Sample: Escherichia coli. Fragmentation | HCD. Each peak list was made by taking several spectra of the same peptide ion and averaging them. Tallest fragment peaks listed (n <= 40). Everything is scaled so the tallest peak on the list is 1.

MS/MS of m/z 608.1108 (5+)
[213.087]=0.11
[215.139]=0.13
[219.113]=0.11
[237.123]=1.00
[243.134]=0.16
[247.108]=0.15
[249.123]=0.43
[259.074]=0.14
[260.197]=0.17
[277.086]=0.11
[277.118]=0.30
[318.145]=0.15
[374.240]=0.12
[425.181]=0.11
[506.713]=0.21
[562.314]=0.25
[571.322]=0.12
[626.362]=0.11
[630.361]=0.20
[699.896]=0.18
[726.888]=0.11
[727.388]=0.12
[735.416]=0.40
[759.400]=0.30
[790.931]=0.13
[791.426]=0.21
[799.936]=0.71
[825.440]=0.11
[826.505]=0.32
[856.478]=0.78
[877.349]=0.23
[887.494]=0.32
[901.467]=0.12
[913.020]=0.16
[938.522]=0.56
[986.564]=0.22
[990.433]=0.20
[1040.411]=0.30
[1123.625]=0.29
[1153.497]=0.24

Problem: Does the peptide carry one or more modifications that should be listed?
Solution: Yes, it is modified: oxidation on M8.

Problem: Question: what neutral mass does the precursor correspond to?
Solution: Neutral mass: 3035.518 Da; formula: (m/z − 1.00728) × 5.

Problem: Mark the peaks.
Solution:
| m/z | ion |
|---|---|
| 260.20 | y2 |
| 374.24 | y3 |
| 630.36 | y6 |
| 759.40 | y7 |
| 887.49 | y8 |
| 986.56 | y9 |
| 1123.63 | y10 |
| 562.31 | y10^2+ |
| 626.36 | y11^2+ |
| 699.90 | y12^2+ |
| 735.42 | y13^2+ |
| 799.94 | y14^2+ |
| 856.48 | y15^2+ |
| 571.32 | y15^3+ |
| 913.02 | y16^2+ |
| 790.93 | y14-H2O^2+ |
| 791.43 | y14-NH3^2+ |
| 318.15 | b3-H2O |
| 215.14 | IE-CO internal |
| 219.11 | AF internal |
| 243.13 | IE internal |

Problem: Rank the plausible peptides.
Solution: ATYTQTHM[Oxidation]DFIIEAFKHVKENAANIK (0.99)

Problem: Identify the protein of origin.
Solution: Tryptophanase (tnaA, P0A853), residues 425 to 450.